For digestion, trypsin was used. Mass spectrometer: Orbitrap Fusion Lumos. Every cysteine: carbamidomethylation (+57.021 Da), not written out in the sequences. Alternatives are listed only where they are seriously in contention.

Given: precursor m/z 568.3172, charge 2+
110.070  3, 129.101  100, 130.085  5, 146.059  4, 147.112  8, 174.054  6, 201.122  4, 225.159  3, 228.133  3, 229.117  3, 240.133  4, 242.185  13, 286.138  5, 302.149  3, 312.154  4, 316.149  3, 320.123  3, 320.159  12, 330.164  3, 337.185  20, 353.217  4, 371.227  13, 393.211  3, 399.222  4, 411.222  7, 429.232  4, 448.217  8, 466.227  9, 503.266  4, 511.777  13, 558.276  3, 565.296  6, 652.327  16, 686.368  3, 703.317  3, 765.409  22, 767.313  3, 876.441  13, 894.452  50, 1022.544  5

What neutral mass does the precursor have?
The calculation (m/z − 1.00728) × 2 returns 1134.620 Da.

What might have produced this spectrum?
LKELSVEW(kyn)K
How sure: 0.90

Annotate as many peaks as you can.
[(129.101, "y(1)-H2O"), (130.085, "y(1)-NH3"), (147.112, "y(1)"), (201.122, "internal LS"), (225.159, "b(2)-NH3"), (229.117, "internal VE"), (242.185, "b(2)"), (312.154, "internal ELS-H2O"), (316.149, "internal SVE"), (320.123, "internal EW(kyn)"), (320.159, "y(2)-NH3"), (330.164, "internal ELS"), (337.185, "y(2)"), (353.217, "b(3)-H2O"), (371.227, "b(3)"), (429.232, "internal ELSV"), (448.217, "y(3)-H2O"), (466.227, "y(3)"), (503.266, "y(8)-NH3^2"), (511.777, "y(8)^2"), (565.296, "y(4)"), (652.327, "y(5)"), (765.409, "y(6)"), (876.441, "y(7)-H2O"), (894.452, "y(7)"), (1022.544, "y(8)")]

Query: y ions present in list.
y1, y2, y3, y4, y5, y6, y7 and y8.

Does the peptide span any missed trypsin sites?
Count: 1. Location: after K2.